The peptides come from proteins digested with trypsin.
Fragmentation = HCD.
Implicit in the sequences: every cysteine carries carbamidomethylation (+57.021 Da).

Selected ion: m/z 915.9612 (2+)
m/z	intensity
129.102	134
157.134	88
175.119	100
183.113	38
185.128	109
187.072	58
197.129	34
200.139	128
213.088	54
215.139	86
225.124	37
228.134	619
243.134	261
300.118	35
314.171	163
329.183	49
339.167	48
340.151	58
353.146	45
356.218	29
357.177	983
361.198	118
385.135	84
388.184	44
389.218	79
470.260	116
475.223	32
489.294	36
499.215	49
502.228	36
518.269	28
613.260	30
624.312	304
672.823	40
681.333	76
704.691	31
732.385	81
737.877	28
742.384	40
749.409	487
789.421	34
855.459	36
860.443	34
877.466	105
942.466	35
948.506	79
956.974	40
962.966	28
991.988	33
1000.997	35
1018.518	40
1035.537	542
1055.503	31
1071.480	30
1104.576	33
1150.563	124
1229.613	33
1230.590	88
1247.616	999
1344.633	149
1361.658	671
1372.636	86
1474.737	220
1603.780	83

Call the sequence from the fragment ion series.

The neutral mass is 1829.908 Da for the 2+ precursor at m/z 915.9612.

y ladder (C-terminus first), start = water + proton (19.018):
y1 175.119: +156.101 = R
y2 361.198: +186.079 = W
y3 489.294: +128.096 = K
y5 749.409: +260.115 = tentatively L/I + M(+15.99), or P + Y, order unknown
y6 877.466: +128.057 = Q
y7 948.506: +71.040 = A
y8 1035.537: +87.031 = S
y9 1150.563: +115.026 = D
y10 1247.616: +97.053 = P
y11 1361.658: +114.042 = N
y12 1474.737: +113.079 = L/I
y13 1603.780: +129.043 = E
Last y ion to whole peptide (MH+): 227.14 = tentatively A + R, or L/I + N, or Q + V, order unknown

Start at 1.007 (a proton) and follow the b series from the N-terminus:
b2 228.134: +227.127 = tentatively A + R, or L/I + N, or Q + V, order unknown
b3 357.177: +129.043 = E
b4 470.260: +113.083 = L/I

These singly charged ions give only part of the sequence: [227.127 Da]ELNPDSAQ[260.115 Da]KWR. Mass does not tell L from I, so L stands for either.

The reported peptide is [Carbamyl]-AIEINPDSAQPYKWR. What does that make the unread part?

[Carbamyl]-AI weighs 227.127, for the gap of 227.127.
PY weighs 260.116, for the gap of 260.115.
Whole peptide: calculated 1829.906 Da, measured 1829.908.

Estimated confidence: 0.99
Fragment annotation:
y1: 175.12
y2: 361.20
y3: 489.29
y5: 749.41
y6: 877.47
y7: 948.51
y8: 1035.54
y8(2+): 518.27
y9: 1150.56
y10: 1247.62
y10(2+): 624.31
y11: 1361.66
y11(2+): 681.33
y12: 1474.74
y12(2+): 737.88
y13: 1603.78
b2: 228.13
b3: 357.18
b4: 470.26
y5-NH3: 732.39
y6-NH3: 860.44
y8-NH3: 1018.52
y10-H2O: 1229.61
y10-NH3: 1230.59
y11-NH3: 1344.63
y11-NH3(2+): 672.82
b3-H2O: 339.17
a2: 200.14
a3: 329.18
int. PD: 213.09
int. IE-CO: 215.14
int. IE-H2O: 225.12
int. IE: 243.13
int. PDS: 300.12
int. IEI: 356.22
int. PYK: 389.22
int. PDSAQ: 499.22